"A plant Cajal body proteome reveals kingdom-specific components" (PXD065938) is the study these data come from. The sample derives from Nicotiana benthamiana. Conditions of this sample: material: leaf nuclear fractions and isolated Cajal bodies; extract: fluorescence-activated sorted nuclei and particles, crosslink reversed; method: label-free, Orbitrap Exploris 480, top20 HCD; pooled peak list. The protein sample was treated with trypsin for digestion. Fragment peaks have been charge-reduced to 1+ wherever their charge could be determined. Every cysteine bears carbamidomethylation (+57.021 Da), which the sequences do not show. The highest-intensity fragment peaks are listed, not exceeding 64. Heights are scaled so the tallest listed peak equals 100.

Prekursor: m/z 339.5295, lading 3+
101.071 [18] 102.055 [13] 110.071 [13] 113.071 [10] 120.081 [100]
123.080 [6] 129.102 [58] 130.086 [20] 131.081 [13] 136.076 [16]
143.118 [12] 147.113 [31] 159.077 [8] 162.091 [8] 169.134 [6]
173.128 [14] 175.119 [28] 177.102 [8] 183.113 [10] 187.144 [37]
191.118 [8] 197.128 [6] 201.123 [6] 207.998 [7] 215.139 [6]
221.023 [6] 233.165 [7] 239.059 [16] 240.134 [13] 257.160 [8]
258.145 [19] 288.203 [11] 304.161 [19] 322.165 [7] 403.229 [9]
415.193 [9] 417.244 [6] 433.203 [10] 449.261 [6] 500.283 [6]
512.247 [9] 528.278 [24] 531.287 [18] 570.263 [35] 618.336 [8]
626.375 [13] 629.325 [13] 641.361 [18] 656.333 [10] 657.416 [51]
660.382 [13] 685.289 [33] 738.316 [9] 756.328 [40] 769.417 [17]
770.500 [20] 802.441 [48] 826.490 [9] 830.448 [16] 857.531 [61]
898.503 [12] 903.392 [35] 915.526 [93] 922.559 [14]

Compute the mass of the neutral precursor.
That works out to 1015.567 Da: (m/z − 1.00728) × 3.

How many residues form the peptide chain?
Its length is 8 residues.

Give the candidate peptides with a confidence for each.
TLREEIQK
Estimated probability: 99%

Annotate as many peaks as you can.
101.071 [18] [immonium Q] 102.055 [13] [immonium E] 110.071 [13] [none] 113.071 [10] [none] 120.081 [100] [none]
123.080 [6] [none] 129.102 [58] [y1-H2O] 130.086 [20] [y1-NH3] 131.081 [13] [none] 136.076 [16] [none]
143.118 [12] [none] 147.113 [31] [y1] 159.077 [8] [none] 162.091 [8] [none] 169.134 [6] [none]
173.128 [14] [none] 175.119 [28] [none] 177.102 [8] [none] 183.113 [10] [none] 187.144 [37] [a2]
191.118 [8] [none] 197.128 [6] [b2-H2O] 201.123 [6] [none] 207.998 [7] [none] 215.139 [6] [b2]
221.023 [6] [none] 233.165 [7] [none] 239.059 [16] [none] 240.134 [13] [none] 257.160 [8] [y2-H2O]
258.145 [19] [y2-NH3] 288.203 [11] [none] 304.161 [19] [none] 322.165 [7] [none] 403.229 [9] [none]
415.193 [9] [internal REE] 417.244 [6] [none] 433.203 [10] [none] 449.261 [6] [y7-H2O 2+] 500.283 [6] [b4]
512.247 [9] [none] 528.278 [24] [internal LREE] 531.287 [18] [none] 570.263 [35] [none] 618.336 [8] [none]
626.375 [13] [none] 629.325 [13] [b5] 641.361 [18] [none] 656.333 [10] [none] 657.416 [51] [none]
660.382 [13] [none] 685.289 [33] [none] 738.316 [9] [none] 756.328 [40] [none] 769.417 [17] [none]
770.500 [20] [none] 802.441 [48] [y6] 826.490 [9] [none] 830.448 [16] [none] 857.531 [61] [none]
898.503 [12] [y7-NH3] 903.392 [35] [none] 915.526 [93] [y7] 922.559 [14] [none]

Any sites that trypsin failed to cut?
1; cleavage was missed after R3.

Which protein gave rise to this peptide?
U4/U6 small nuclear ribonucleoprotein Prp31 isoform X2 (LOC104233749, A0A1U7X737, Nicotiana sylvestris), residues 319 to 326 (not unique: other genes encoding it, 2).

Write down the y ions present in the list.
y1, y6 and y7.

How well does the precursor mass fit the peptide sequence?
m/z (calc) = 339.5293; error = +0.5 ppm.